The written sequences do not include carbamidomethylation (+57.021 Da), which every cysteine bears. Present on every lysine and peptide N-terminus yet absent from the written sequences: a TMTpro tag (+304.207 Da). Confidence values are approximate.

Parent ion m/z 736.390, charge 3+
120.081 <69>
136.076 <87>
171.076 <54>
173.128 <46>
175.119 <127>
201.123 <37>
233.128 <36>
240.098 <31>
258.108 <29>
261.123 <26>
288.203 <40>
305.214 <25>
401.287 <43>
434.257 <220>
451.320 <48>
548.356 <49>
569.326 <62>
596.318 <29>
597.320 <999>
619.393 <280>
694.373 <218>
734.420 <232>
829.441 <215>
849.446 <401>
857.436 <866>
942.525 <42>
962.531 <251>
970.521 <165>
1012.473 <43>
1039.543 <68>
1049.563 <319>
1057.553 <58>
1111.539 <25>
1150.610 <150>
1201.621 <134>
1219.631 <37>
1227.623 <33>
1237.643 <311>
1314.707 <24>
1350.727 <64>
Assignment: EYPYLSTSLDDAFLLR
Conf.: confident
Next best: nothing close
Mods: only the fixed ones
Calculated monoisotopic mass: 2206.1482 Da
Intensity explained: 93%
Cleavages seen: 15 of 15
Protein: Similar to 3110080A02Rik protein (Predicted) (Ttpal, A6JX39)
Position in protein: 69-84
Organism: Rattus norvegicus
Observed mass: 2206.148 Da
Ions assigned:
120.081,immonium F
136.076,immonium Y
173.128,int. LS-CO
175.119,y1
201.123,int. LS
233.128,int. YP-CO
261.123,int. YP
288.203,y2
305.214,intact tag
401.287,y3
434.257,b1
548.356,y4
569.326,a2
597.320,b2
619.393,y5
694.373,b3
734.420,y6
829.441,a4
849.446,y7
857.436,b4
942.525,a5
962.531,y8
970.521,b5
1039.543,b6-H2O
1049.563,y9
1057.553,b6
1150.610,y10
1219.631,y11-H2O
1227.623,b8-H2O
1237.643,y11
1350.727,y12

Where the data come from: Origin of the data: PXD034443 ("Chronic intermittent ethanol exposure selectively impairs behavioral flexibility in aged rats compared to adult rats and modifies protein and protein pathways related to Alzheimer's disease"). Taxon: Rattus norvegicus. Experimental condition: material: hippocampus; time: aged (70 weeks old at start); tmt mix: ethanol gavage and water gavage rats; fraction: 2. Digestion was done with trypsin. The measurements were made on Q Exactive HF.